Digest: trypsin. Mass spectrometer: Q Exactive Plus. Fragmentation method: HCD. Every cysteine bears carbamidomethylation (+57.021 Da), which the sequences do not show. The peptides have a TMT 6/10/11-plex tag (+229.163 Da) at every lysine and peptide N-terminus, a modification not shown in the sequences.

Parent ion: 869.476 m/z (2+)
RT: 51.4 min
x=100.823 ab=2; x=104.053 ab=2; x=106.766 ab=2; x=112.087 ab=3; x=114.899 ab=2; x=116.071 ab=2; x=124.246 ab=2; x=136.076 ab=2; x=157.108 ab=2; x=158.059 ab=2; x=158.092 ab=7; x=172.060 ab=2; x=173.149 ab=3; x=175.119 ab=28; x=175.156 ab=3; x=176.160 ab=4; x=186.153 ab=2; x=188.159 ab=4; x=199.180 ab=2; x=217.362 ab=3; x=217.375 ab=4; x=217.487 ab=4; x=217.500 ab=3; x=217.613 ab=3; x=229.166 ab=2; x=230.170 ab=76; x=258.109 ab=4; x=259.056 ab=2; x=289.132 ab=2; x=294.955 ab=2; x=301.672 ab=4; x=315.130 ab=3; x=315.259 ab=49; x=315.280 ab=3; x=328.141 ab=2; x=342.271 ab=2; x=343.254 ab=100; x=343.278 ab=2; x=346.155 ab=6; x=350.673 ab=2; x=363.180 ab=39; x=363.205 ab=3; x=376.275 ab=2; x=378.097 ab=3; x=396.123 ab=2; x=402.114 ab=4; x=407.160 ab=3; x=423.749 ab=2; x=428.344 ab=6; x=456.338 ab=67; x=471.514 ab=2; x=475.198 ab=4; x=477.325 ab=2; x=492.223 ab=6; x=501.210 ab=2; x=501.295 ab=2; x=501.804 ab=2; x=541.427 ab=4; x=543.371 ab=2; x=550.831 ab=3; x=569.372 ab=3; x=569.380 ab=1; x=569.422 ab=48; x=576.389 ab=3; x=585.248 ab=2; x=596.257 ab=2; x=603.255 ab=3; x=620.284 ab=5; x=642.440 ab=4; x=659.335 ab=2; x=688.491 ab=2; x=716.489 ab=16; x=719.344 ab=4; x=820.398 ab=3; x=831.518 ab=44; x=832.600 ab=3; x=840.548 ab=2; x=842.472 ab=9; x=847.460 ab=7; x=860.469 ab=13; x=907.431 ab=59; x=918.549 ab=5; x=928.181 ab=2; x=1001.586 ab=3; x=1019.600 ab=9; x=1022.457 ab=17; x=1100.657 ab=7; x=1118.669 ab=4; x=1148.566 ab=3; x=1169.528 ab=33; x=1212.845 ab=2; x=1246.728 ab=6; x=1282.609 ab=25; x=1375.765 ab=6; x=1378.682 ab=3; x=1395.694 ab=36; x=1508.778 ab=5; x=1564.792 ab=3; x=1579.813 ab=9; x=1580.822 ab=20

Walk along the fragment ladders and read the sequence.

Charge 2+ and m/z 869.476 put the neutral mass of the precursor at 1736.937 Da.

y ladder, starting at 19.018 for water plus a proton, read from the C-terminus:
y1 175.119: +156.101 = R
y3 363.180: +188.061 = perhaps G + M, or S + T (order unknown)
y4 492.223: +129.043 = E
y5 620.284: +128.061 = Q
y6 719.344: +99.060 = V
y7 820.398: +101.054 = T
y8 907.431: +87.033 = S
y9 1022.457: +115.026 = D
y10 1169.528: +147.071 = F
y11 1282.609: +113.081 = L/I
y12 1395.694: +113.085 = L/I
End of the y ladder to MH+: 342.25 = L/I with the terminal +229.16

For the b series, read from the N-terminus and start from a proton (1.007):
b1 343.254: +342.247 = L/I with the terminal +229.16
b2 456.338: +113.084 = L/I
b3 569.422: +113.084 = L/I
b4 716.489: +147.067 = F
b5 831.518: +115.029 = D
b6 918.549: +87.031 = S
b7 1019.600: +101.051 = T
b8 1118.669: +99.069 = V
b9 1246.728: +128.059 = Q
b10 1375.765: +129.037 = E
Last b ion to MH+ minus water: 344.17 = a gap that this step does not resolve

Combined: LLLFDSTVQE<188.061>R. These steps give only the mass of each gap. Any L could be I.

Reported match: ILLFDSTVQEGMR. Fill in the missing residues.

- GM: calculated 188.062, observed 188.061
The whole peptide comes to 1736.933 Da, against 1736.937 measured.

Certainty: high
Labelled peaks:
m/z 104.053: imm M
m/z 112.087: imm R-NH3
m/z 157.108: y1-H2O
m/z 158.092: y1-NH3
m/z 175.119: y1
m/z 230.170: whole tag
m/z 258.109: int. QE
m/z 289.132: y2-NH3
m/z 315.130: int. QEG
m/z 315.259: a1
m/z 343.254: b1
m/z 346.155: y3-NH3
m/z 363.180: y3
m/z 428.344: a2
m/z 456.338: b2
m/z 475.198: y4-NH3
m/z 492.223: y4
m/z 541.427: a3
m/z 569.422: b3
m/z 603.255: y5-NH3
m/z 620.284: y5
m/z 688.491: a4
m/z 716.489: b4
m/z 719.344: y6
m/z 820.398: y7
m/z 831.518: b5
m/z 860.469: parent-H2O++
m/z 907.431: y8
m/z 918.549: b6
m/z 1001.586: b7-H2O
m/z 1019.600: b7
m/z 1022.457: y9
m/z 1100.657: b8-H2O
m/z 1118.669: b8
m/z 1169.528: y10
m/z 1246.728: b9
m/z 1282.609: y11
m/z 1375.765: b10
m/z 1395.694: y12